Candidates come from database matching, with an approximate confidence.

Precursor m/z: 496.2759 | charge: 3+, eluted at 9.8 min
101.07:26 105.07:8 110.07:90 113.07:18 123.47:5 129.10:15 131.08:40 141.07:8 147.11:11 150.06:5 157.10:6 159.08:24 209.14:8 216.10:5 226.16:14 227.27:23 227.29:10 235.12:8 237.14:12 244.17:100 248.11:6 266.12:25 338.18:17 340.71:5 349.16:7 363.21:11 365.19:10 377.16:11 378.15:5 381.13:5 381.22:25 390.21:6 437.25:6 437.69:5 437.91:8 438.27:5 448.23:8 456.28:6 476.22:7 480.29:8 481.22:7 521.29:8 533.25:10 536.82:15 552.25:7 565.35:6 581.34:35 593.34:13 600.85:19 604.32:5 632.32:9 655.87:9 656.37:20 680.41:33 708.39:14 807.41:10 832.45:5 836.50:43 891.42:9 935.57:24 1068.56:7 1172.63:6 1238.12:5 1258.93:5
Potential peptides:
- ASQGAHVGVVTVHPK, 0.99
Mods: none
Mass error: +0.4 ppm
Share of listed intensity explained: 75%
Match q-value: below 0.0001
Neutral mass: 1485.806 Da
Order not shown by the fragments: G4-A5, G8-V9
Peak assignments:
101.07 26 imm Q
105.07 8 unknown
110.07 90 imm H
113.07 18 unknown
123.47 5 unknown
129.10 15 y1-H2O
131.08 40 a2
141.07 8 b2-H2O
147.11 11 y1
150.06 5 unknown
157.10 6 int(VG)
159.08 24 b2
209.14 8 int(HV-CO)
216.10 5 int(SQ)
226.16 14 y2-H2O
227.27 23 unknown
227.29 10 unknown
235.12 8 int(HP)
237.14 12 int(HV)
244.17 100 y2
248.11 6 unknown
266.12 25 int(GAH)
338.18 17 int(TVH)
340.71 5 y6 2+
349.16 7 unknown
363.21 11 y3-H2O
365.19 10 int(GAHV)
377.16 11 unknown
378.15 5 unknown
381.13 5 unknown
381.22 25 y3
390.21 6 unknown
437.25 6 int(VTVH)
437.69 5 unknown
437.91 8 unknown
438.27 5 unknown
448.23 8 unknown
456.28 6 unknown
476.22 7 unknown
480.29 8 y4
481.22 7 unknown
521.29 8 unknown
533.25 10 unknown
536.82 15 y10 2+
552.25 7 b6
565.35 6 unknown
581.34 35 y5
593.34 13 unknown
600.85 19 y12 2+
604.32 5 unknown
632.32 9 unknown
655.87 9 y13-H2O 2+
656.37 20 y13-NH3 2+
680.41 33 y6
708.39 14 y14 2+
807.41 10 b9
832.45 5 unknown
836.50 43 y8
891.42 9 unknown
935.57 24 y9
1068.56 7 unknown
1172.63 6 unknown
1238.12 5 unknown
1258.93 5 unknown

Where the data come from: The proteins had been digested by trypsin. Tandem mass spectra were obtained by HCD.